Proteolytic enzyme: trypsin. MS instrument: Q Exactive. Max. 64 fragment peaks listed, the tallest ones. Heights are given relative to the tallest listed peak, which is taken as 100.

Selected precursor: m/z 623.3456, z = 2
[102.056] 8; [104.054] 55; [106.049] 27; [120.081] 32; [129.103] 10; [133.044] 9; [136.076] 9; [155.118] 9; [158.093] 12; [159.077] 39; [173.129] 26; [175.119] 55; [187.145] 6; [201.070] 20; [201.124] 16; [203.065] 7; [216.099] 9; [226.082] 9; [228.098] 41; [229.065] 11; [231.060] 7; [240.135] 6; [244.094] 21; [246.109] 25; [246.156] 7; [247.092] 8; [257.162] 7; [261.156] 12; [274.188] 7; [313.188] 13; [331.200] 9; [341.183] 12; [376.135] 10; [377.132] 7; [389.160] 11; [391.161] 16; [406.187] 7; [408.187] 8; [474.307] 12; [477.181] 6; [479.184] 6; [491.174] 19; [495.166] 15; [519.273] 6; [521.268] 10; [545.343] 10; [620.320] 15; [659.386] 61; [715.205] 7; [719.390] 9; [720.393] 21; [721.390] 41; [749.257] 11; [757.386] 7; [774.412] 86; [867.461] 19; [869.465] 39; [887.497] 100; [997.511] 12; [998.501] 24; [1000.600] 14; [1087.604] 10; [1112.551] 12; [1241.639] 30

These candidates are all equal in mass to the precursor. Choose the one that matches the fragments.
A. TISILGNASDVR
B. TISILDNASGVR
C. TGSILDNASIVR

C, namely TGSILDNASIVR.

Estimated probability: 0.99
Peak labels:
* 175.119 = y1
* 274.188 = y2
* 474.307 = y4
* 545.343 = y5
* 659.386 = y6
* 774.412 = y7
* 887.497 = y8
* 1087.604 = y10
* 159.077 = b2
* 246.109 = b3
* 158.093 = y1-NH3
* 257.162 = y2-NH3
* 757.386 = y7-NH3
* 228.098 = b3-H2O
* 341.183 = b4-H2O
* 173.129 = int SI-CO
* 201.124 = int SI